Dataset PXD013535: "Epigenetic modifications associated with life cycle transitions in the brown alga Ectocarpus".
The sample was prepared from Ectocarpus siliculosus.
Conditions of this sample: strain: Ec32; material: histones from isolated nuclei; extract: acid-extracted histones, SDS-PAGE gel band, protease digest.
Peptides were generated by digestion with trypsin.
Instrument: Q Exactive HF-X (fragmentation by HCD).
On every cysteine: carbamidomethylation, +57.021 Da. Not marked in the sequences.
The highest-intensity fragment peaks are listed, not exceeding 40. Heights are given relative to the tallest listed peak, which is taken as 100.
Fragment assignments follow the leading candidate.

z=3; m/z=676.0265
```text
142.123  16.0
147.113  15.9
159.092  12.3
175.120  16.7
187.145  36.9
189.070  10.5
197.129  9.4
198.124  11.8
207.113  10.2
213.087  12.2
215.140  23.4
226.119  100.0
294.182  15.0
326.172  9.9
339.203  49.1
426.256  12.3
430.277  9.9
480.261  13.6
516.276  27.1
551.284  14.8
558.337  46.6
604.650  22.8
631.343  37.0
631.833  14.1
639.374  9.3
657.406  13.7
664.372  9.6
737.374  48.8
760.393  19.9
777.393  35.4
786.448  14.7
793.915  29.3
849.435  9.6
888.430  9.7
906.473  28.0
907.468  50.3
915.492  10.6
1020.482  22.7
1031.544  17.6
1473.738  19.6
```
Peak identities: y1 +K 147.113, y2 +F 294.182, y3 +W 480.261, y6 +PAE 777.393, y8 +DQ 1020.482, y12 1473.738, y12^2 737.374, y13^2 +L 793.915, y15^2 +PQ 906.473, y15^3 604.650, b2 +IT 215.140, y7-NH3 888.430, y14-NH3^2 849.435, b2-H2O 197.129, a2 187.145, PQ-CO internal 198.124, PD internal 213.087, PQ internal 226.119, LPD internal 326.172, PQL internal 339.203, PQLPD internal 551.284, PQLPDL internal 664.372, imm W 159.092
Best match: ITPQLPDLKDQPAEWFK
Assignment confidence: 0.99
Modifications: none; Molecular formula: C95H144N22O27; Theoretical neutral mass: 2025.0571 Da; Share of listed intensity explained: 62%; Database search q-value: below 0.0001; Source protein: Uncharacterized protein (Esi_0342_0011, D7FYD7)
Looks chimeric with: VPVLETPQGSIFESNAIAR, charge 3, m/z 676.70; its peaks: y1 175.120, y4 430.277, b6 639.374, y7 760.393, y8 907.468